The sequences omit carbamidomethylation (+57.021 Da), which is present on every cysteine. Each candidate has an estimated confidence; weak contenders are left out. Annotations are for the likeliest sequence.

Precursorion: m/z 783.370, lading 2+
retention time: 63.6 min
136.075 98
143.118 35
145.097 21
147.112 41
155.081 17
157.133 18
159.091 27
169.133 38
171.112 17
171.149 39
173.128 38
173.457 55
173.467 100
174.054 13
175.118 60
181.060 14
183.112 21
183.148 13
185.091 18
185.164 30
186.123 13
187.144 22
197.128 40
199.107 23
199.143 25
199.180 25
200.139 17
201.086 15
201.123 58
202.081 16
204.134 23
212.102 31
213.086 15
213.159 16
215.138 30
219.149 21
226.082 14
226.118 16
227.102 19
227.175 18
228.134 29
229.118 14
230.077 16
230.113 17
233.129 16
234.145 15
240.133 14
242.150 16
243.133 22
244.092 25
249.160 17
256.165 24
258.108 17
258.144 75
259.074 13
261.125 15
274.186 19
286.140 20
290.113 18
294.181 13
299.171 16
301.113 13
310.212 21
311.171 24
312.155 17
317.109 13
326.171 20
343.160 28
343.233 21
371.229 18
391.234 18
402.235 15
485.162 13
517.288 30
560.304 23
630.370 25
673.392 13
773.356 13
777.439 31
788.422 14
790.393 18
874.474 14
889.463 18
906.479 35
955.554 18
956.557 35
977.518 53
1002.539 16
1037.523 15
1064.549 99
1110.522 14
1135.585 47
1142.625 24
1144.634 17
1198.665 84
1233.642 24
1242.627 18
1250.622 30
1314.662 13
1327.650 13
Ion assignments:
175.118	y(1)
274.186	y(2)
517.288	y(4)
630.370	y(5)
777.439	y(6)
906.479	y(7)
977.518	y(8)
1064.549	y(9)
1135.585	y(10)
1250.622	y(11)
202.081	b(3)
485.162	b(6)-NH3
159.091	immonium W
Interpretation: GGSNDASAEFLGWVR
Confidence: 0.99
Competing matches: none
Molecular formula: C68H100N20O23
Theoretical neutral mass: 1564.7270 Da
Matched intensity: 19%
Cleavages seen: 11 of 14
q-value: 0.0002
Order not fixed by the main ion series: G1-S3, G12-W13

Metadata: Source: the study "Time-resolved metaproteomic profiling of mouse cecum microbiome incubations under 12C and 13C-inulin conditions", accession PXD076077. Proteins were digested with trypsin. The measurements used Orbitrap Fusion as the mass spectrometer and HCD for fragmentation.